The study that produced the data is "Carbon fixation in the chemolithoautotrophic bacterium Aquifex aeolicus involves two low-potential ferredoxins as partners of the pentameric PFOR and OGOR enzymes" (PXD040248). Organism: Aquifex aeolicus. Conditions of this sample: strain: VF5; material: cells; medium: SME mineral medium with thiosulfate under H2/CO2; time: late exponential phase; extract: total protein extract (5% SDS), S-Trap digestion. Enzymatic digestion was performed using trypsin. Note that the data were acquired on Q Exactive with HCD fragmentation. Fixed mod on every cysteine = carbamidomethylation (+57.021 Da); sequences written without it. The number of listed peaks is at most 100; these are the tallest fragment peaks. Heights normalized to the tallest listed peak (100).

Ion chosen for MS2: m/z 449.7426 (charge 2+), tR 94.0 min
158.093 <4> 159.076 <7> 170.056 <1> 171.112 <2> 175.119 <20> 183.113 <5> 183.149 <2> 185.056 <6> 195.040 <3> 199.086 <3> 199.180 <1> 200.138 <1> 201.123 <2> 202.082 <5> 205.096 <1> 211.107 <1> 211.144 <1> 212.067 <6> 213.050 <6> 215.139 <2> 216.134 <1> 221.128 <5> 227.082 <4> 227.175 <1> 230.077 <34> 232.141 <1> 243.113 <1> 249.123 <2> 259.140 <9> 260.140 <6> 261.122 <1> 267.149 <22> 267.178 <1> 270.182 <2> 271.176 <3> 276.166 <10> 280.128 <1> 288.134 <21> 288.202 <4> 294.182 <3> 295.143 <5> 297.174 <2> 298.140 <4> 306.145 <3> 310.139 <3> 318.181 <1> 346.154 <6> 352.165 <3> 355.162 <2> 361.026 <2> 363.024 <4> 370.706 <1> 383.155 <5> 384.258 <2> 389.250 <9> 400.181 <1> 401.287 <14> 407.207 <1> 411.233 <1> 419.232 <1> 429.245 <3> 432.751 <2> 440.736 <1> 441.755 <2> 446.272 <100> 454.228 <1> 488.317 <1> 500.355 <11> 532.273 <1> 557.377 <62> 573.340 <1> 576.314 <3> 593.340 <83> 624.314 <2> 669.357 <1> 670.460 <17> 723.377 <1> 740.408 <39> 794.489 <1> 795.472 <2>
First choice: GTFFGITR
How sure: confident, 99%
Molecular formula: C42H63N11O11; Calculated mass: 897.4709 Da; Error: -0.2 ppm; Bonds covered: 6 of 7; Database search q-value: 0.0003; Protein match: Ferredoxin oxidoreductase gamma subunit (forG2, O67231); Position in protein: 149-156; Organism: Aquifex aeolicus; Precursor neutral mass: 897.471 Da; Order taken from the database: G1-T2
Assignments:
- y1, 175.119
- y2, 276.166
- y3, 389.250
- y4, 446.272
- y5, 593.340
- y5++, 297.174
- y6, 740.408
- y6++, 370.706
- b2, 159.076
- b3, 306.145
- y1-NH3, 158.093
- y2-NH3, 259.140
- y4-NH3, 429.245
- y5-NH3, 576.314
- y6-NH3, 723.377
- b3-H2O, 288.134
- p-H2O++, 440.736
- GI internal, 171.112
- FG internal, 205.096
- IT internal, 215.139
- TF-CO internal, 221.128
- TF internal, 249.123
- FF-CO internal, 267.149
- FF internal, 295.143
- FGI internal, 318.181
- FFG internal, 352.165
- FGIT internal, 419.232